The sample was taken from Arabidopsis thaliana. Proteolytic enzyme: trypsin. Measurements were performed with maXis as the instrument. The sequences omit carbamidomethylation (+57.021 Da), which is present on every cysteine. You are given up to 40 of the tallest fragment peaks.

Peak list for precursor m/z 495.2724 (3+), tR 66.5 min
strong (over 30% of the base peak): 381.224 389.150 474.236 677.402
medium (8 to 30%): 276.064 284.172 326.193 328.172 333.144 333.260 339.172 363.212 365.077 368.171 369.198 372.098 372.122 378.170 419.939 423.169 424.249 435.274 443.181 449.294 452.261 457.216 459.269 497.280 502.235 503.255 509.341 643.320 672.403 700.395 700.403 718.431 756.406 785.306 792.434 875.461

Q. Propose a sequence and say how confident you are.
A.
- CDLILLLFDPHK, probability 99%

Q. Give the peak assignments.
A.
381.224 → y3
389.150 → b3
474.236 → a4
363.212 → y3-18
756.406 → y6
284.172 → y2
502.235 → b4
643.320 → y5
276.064 → b2